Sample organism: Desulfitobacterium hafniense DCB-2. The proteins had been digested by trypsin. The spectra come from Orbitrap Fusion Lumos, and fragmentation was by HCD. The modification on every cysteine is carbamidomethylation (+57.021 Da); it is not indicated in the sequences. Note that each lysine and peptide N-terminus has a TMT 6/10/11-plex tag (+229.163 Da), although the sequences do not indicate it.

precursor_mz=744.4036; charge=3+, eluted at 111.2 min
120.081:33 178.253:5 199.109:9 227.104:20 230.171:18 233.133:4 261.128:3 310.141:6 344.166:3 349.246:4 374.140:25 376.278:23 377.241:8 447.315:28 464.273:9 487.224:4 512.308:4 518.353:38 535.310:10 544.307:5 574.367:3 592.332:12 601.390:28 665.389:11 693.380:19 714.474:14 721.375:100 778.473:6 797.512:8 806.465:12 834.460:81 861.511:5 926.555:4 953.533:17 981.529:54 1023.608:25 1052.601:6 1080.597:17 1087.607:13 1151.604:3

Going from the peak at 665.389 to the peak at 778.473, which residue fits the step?
Measured gap 113.084 versus residue mass 113.084: a match to leucine or isoleucine (L/I).

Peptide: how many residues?
It has 16 residues.

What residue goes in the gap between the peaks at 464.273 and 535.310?
The step is 71.037; alanine (A) has residue mass 71.037 and matches it.

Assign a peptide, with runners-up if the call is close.
1. FSAGELFVPEM[+15.9949]LM[+15.9949]AAK 99%

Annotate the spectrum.
Imm-F = 120.081, internal PE-CO = 199.109, internal PE = 227.104, cleaved tag = 230.171, internal M[+15.9949]L-CO = 233.133, internal M[+15.9949]L = 261.128, a1 = 349.246, internal PEM[+15.9949] = 374.140, y1 = 376.278, b1 = 377.241, y2 = 447.315, b2 = 464.273, internal PEM[+15.9949]L = 487.224, y3 = 518.353, b3 = 535.310, b4 = 592.332, y4-CH4SO = 601.390, y4 = 665.389, a5 = 693.380, y5-CH4SO = 714.474, b5 = 721.375, y5 = 778.473, a6 = 806.465, b6 = 834.460, y6-CH4SO = 861.511, a7 = 953.533, b7 = 981.529, a8 = 1052.601, b8 = 1080.597, y8-CH4SO = 1087.607, y8 = 1151.604

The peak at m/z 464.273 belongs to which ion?
m/z 464.273 is assigned as b2, that is, the first 2 residues (FS), charge 1+.

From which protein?
Cobalamin B12-binding domain protein (Dhaf_4611, B8FXL1), residues 51 to 66.

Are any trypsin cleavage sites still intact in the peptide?
No, none.

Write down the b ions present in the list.
b1, b2, b3, b4, b5, b6, b7 and b8.